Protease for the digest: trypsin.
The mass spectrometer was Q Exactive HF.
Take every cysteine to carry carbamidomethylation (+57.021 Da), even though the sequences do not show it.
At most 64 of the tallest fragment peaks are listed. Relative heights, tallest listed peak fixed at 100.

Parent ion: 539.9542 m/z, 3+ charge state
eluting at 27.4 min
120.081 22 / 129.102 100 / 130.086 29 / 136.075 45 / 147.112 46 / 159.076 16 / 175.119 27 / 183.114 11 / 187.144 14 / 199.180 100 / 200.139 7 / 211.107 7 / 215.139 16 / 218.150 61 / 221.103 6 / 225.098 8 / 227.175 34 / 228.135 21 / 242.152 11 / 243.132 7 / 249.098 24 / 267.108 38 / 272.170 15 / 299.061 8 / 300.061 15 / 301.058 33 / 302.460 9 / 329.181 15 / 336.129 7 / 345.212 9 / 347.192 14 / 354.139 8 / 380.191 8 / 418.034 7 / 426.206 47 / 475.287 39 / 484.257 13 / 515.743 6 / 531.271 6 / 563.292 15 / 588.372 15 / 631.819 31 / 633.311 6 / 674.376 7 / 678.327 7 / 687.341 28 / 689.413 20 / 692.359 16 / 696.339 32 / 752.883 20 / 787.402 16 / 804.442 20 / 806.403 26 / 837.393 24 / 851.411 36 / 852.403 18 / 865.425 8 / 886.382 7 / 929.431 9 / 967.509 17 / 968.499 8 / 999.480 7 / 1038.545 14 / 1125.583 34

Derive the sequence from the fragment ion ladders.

Precursor record: m/z 539.9542 | charge 3+ | neutral mass 1616.841 Da.

y fragments, read from the C-terminus, starting with one water and one proton (19.018):
y1 147.112: +128.094 = K
y2 218.150: +71.038 = A
y3 347.192: +129.042 = E
y4 475.287: +128.095 = K
y5 588.372: +113.085 = L/I
y6 689.413: +101.041 = T
y7 804.442: +115.029 = D
y8 967.509: +163.067 = Y
y9 1038.545: +71.036 = A
y10 1125.583: +87.038 = S
Subtracting the last y ion from MH+: 492.27 = a stretch that the mass alone does not identify

The b series goes from the N-terminus, and its starting value is a proton (1.007):
b2 227.175: +226.168 = possibly L/I + L/I
b 929.431: +702.256 = a stretch that the mass alone does not identify

Joining the ladders at b 227.175 and y 1125.583: 266.10 = a gap, perhaps E + H

So far the sequence reads [226.168][266.10]SAYDTLKEAK, with masses in place of the unread parts. L stands for leucine or isoleucine, which have the same mass.

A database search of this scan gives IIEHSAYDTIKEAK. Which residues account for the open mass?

II weighs 226.168, for the gap of 226.168.
EH weighs 266.102, for the gap of 266.10.
Whole peptide: calculated 1616.841 Da, measured 1616.841.

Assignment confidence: secure, 99%
Fragment assignments: y1 +K 147.112; y2 +A 218.150; y3 +E 347.192; y4 +K 475.287; y5 +I 588.372; y6 +T 689.413; y6^2 345.212; y7 +D 804.442; y8 +Y 967.509; y8^2 484.257; y9 +A 1038.545; y10 +S 1125.583; y10^2 563.292; y11^2 +H 631.819; y12^2 +E 696.339; y13^2 +I 752.883; b2 +II 227.175; b8 929.431; b9^2 +T 515.743; y1-H2O 129.102; y1-NH3 130.086; y2-H2O 200.139; y3-H2O 329.181; y12-H2O^2 687.341; a2 199.180; internal SA 159.076; internal TI-CO 187.144; internal TI 215.139; internal HS 225.098; internal IE 243.132; internal EH-H2O 249.098; internal EH 267.108; internal EHS-H2O 336.129; internal EHS 354.139; internal IEH 380.191; imm. Y 136.075